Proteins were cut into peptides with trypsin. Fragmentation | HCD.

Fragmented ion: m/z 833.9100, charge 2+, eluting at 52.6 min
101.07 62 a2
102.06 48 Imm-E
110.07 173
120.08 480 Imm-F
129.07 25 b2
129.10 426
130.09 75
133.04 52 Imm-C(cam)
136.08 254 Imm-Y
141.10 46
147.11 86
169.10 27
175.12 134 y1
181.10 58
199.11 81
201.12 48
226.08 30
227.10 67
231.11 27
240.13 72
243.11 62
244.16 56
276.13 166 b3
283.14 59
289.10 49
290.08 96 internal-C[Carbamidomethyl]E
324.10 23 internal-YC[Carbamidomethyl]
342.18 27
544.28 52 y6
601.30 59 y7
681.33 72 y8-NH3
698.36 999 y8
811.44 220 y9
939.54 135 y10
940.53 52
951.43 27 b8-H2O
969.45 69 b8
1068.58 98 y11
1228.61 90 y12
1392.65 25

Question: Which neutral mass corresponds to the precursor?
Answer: The value is 1665.805 Da, the product of (m/z − 1.00728) and 2.

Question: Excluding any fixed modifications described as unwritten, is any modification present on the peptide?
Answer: Yes, this peptide has carbamidomethylation on C5.

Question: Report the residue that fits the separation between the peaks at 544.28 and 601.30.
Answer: Here the gap is 57.02, a match for glycine (G) with its residue mass of 57.02.

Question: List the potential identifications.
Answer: GAFYC[Carbamidomethyl]EKLPGPSGAGR [90%]

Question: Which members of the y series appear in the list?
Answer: y1, y6, y7, y8, y9, y10, y11 and y12.

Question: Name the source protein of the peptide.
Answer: Acid sphingomyelinase-like phosphodiesterase 3b (SMPDL3B, Q92485), residues 173 to 188.

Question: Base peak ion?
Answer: The peak at m/z 698.36 is y8: the last 8 residues (PGPSGAGR), charge 1+.

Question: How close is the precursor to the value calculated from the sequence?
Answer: We calculate m/z 833.9039, so the error is +7.3 ppm.